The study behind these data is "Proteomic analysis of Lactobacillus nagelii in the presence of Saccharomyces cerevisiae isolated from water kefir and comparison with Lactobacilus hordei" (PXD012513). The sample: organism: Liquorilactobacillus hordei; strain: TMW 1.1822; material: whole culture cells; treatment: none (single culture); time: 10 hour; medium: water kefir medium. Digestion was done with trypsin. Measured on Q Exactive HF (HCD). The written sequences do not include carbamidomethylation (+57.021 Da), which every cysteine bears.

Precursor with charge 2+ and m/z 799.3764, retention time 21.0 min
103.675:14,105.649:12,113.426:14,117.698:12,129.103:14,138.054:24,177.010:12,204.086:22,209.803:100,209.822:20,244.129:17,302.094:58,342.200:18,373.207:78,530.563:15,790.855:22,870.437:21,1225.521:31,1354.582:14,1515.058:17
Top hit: KDSNGPEPSANQPEK (60%)
Explained peaks:
m/z 129.103: y1-H2O
m/z 244.129: b2
m/z 373.207: y3
m/z 790.855: precursor-NH3++
m/z 870.437: y8
m/z 1225.521: b12